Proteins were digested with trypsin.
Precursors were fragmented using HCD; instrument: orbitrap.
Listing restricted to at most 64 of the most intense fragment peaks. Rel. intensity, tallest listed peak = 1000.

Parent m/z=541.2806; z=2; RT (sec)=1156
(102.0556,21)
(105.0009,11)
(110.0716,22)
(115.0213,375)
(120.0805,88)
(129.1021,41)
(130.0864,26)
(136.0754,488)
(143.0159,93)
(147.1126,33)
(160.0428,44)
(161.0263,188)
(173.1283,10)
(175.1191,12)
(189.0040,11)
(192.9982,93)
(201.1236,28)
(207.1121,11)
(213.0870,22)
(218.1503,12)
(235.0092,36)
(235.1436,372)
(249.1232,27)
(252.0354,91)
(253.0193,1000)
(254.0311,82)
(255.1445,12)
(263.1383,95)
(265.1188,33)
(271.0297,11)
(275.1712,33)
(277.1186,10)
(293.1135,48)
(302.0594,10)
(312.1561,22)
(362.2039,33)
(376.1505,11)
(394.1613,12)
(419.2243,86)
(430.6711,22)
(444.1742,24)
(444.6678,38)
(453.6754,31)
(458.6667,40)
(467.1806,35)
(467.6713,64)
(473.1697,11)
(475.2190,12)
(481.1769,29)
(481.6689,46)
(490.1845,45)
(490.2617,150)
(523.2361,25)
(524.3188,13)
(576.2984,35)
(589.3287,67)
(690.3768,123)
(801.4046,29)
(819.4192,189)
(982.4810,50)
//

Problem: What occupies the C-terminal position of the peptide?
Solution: The residue is lysine (K).

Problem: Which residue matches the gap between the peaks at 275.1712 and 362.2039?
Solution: Gap: 87.0327 | Match: serine (S) | Residue mass: 87.0320

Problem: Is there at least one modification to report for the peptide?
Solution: No modification to report.

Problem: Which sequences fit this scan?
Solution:
- VYETVAGSGAK 0.99

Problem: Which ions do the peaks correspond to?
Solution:
102.0556	immonium E
129.1021	y1-H2O
130.0864	y1-NH3
136.0754	immonium Y
147.1126	y1
201.1236	y2-NH3
218.1503	y2
235.1436	a2
263.1383	b2
275.1712	y3
362.2039	y4
376.1505	internal YET-H2O
394.1613	internal YET
419.2243	y5
475.2190	b4-H2O
490.2617	y6
589.3287	y7
690.3768	y8
801.4046	y9-H2O
819.4192	y9
982.4810	y10

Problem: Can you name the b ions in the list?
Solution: b2.

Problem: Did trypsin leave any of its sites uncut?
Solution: It has none.

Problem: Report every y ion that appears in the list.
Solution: y1, y2, y3, y4, y5, y6, y7, y8, y9 and y10.